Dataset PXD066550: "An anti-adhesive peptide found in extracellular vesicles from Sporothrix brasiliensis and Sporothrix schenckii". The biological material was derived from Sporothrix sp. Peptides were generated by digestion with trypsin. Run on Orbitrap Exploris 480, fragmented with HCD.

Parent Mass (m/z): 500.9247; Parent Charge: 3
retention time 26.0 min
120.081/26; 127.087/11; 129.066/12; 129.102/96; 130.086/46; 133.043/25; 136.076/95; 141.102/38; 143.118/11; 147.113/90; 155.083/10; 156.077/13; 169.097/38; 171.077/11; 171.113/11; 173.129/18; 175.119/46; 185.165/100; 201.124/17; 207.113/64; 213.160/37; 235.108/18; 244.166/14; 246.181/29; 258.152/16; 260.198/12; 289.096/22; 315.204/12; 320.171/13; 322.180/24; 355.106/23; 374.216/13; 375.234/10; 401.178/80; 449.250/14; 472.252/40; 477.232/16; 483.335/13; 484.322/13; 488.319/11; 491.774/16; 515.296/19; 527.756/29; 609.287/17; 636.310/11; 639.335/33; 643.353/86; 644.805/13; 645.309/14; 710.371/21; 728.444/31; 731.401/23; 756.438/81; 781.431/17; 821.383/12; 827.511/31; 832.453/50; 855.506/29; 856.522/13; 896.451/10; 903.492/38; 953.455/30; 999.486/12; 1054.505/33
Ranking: {"IVAYTGDAAHQAQR": 0.99}
Modified residues: none | Chemical formula: C64H101N21O21 | Calculated mass: 1499.7481 Da | Precursor mass error: +2.8 ppm | Share of listed intensity explained: 28% | Bonds covered: 9 of 13 | From protein: Alanine--tRNA ligase (ALA1, A0ABP0ANR3) | Residues: 748-761 | Residues whose order the peaks leave open: I1-V2, G6-A8, A12-Q13
Matched peaks: Y immonium = 136.076 | y1 = 175.119 | a2 = 185.165 | b2 = 213.160 | y5^2 = 320.171 | y3 = 374.216 | y9^2 = 477.232 | y10^2 = 527.756 | y11^2 = 609.287 | y5 = 639.335 | y12^2 = 644.805 | y12^2 13C = 645.309 | y6 = 710.371 | y9 = 953.455 | b10 = 999.486 | y10 = 1054.505